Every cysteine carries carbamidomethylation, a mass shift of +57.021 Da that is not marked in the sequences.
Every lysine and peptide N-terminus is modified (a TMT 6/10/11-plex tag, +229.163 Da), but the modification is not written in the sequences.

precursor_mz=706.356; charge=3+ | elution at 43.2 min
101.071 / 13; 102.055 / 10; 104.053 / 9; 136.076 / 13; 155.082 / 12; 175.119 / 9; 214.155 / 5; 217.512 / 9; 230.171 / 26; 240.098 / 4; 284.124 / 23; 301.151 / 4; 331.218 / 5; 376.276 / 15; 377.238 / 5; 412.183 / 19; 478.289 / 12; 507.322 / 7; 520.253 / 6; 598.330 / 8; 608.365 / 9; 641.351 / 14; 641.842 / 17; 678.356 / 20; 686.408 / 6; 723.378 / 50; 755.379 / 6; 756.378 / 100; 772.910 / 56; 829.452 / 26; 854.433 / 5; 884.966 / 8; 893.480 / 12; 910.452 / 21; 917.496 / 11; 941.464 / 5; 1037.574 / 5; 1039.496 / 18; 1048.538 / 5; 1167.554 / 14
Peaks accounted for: y1 = 376.276 | y2 = 507.322 | y3 = 608.365 | y5 = 854.433 | y6 = 941.464 | b4 = 686.408 | b7 = 917.496 | b8 = 1048.538 | imm. Q = 101.071 | imm. M = 104.053 | intact tag = 230.171
Putative peptide: PM[+15.9949]VISSGMQSMDTMK
Reliability: very likely
Runners-up: P[+15.9949]MVISSGMQSMDTMK, long shot
Modifications: oxidation on M2
Chemical formula: C82[13C]8H155N19[15N]2O28S4
Theoretical neutral mass: 2116.0442 Da
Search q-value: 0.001

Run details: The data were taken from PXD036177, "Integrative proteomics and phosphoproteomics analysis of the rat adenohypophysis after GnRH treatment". The biological material was derived from Rattus norvegicus. Conditions of this sample: material: adenohypophysis; multiplexed conditions: negative control and GnRH (gonadorelin) treated. Cleavage enzyme: trypsin. Recorded with HCD fragmentation (instrument: Q Exactive HF).